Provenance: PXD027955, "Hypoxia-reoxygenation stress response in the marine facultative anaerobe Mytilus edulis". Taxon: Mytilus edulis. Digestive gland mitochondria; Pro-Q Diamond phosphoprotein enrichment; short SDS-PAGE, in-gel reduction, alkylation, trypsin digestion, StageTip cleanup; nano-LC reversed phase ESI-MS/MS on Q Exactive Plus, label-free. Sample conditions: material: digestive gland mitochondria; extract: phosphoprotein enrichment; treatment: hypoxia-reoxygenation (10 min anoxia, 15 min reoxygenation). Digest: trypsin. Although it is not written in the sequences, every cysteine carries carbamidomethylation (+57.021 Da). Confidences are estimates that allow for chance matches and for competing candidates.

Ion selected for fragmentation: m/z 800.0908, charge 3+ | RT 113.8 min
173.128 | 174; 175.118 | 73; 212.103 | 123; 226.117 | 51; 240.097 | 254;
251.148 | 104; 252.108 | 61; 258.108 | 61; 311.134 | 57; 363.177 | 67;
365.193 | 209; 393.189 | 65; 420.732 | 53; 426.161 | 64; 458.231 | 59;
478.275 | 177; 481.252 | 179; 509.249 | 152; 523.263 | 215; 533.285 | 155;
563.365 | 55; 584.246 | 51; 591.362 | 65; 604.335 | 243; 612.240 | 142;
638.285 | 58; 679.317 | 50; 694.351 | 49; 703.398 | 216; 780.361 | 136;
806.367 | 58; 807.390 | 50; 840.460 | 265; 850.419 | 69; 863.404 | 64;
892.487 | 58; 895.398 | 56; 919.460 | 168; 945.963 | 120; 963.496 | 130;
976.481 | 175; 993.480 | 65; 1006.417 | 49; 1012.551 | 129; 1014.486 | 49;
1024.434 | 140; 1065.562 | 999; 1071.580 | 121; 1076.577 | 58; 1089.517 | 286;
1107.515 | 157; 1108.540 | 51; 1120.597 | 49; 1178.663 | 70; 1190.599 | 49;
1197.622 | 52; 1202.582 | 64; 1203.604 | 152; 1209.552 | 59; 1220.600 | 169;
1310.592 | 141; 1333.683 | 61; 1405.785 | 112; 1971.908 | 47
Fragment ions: 604.34: y(5); 703.40: y(6) +V; 840.46: y(7) +H; 420.73: y(7)++; 1065.56: y(9) +PQ; 533.29: y(9)++; 1178.66: y(10) +I; 1405.79: y(12) +NI; 258.11: b(2) +EQ; 993.48: b(8); 1107.52: b(9) +N; 1220.60: b(10) +I; 1333.68: b(11) +I; 240.10: b(2)-H2O; 311.13: b(3)-H2O; 426.16: b(4)-H2O; 612.24: b(5)-H2O; 1089.52: b(9)-H2O; 1202.58: b(10)-H2O; 226.12: internal-PQ; 251.15: internal-LH; 252.11: internal-HN; 363.18: internal-PQH; 365.19: internal-LHN; 478.28: internal-LLHN
Putative peptide: EQADWLLHNIIPQHVSEQLK
Probability: 90%
Mods: none
Molecular formula: C108H168N30O32
Theoretical neutral mass: 2397.2441 Da
Precursor error: +2.7 ppm
Explained intensity: 54%
Bond coverage: 8 of 19
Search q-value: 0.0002
Organism: Mytilus edulis
Residues the ladder does not order: E1-Q2, A3-H8, P12-Q13, S16-K20